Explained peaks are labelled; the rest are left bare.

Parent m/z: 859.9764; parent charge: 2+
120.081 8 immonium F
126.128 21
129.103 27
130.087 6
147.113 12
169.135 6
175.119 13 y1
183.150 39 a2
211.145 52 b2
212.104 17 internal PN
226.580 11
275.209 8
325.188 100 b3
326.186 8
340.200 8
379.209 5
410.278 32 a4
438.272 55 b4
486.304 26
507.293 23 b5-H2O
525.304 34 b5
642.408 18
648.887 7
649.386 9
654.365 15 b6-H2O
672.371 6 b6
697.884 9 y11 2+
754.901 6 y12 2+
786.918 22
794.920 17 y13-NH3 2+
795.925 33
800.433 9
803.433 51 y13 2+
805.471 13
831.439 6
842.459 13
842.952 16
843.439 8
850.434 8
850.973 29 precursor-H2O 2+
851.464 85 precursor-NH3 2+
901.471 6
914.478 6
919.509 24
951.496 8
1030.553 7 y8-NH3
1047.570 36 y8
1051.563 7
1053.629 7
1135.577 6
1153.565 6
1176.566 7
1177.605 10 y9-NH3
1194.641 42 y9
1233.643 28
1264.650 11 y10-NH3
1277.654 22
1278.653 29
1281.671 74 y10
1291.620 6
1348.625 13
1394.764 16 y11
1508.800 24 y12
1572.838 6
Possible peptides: {"LPNISFNRARFDLR": "55%", "LNPISFNRARFDLR": "15%"}
The peaks leave doubt about the order of one residue pair.
Precursor neutral mass: 1717.938 Da

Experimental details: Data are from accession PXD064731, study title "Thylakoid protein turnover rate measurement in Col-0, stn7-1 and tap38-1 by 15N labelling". The sample was prepared from Arabidopsis thaliana. Experimental condition: strain: Col-0; genotype: wild type; treatment: 15N metabolic labelling. Digest: trypsin. Run on Orbitrap Exploris 240, fragmented with HCD.